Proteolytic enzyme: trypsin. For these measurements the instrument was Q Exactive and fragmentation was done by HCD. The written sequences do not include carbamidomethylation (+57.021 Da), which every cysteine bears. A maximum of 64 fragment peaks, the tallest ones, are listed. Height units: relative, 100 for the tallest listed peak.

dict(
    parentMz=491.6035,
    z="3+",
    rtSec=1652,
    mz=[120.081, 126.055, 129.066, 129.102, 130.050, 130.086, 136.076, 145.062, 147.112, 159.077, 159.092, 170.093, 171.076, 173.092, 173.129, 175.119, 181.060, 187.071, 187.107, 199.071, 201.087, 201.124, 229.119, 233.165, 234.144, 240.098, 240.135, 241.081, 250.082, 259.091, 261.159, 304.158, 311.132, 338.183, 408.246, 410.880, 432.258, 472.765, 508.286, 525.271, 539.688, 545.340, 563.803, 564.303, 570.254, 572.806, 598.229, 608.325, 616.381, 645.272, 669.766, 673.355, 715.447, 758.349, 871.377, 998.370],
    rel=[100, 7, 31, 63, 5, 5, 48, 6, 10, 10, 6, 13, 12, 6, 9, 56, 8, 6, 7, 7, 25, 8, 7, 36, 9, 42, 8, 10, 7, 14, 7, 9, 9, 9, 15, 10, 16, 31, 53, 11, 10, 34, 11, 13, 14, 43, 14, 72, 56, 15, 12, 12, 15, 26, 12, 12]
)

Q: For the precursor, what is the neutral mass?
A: In daltons, 1471.789, from (m/z − 1.00728) × 3.

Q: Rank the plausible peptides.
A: KEEEELVALKER
Conf.: 99%

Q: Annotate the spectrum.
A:
  175.119 y1
  240.135 b2-H2O
  304.158 y2
  432.258 y3
  545.340 y4
  608.325 y10++
  616.381 y5
  645.272 b5
  715.447 y6
  758.349 b6

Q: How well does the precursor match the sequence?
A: Calc. m/z 491.6034, error +0.3 ppm.

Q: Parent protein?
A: Troponin T, fast skeletal muscle (TNNT3, P45378), residues 95 to 106 (not unique: other genes encoding it, 1).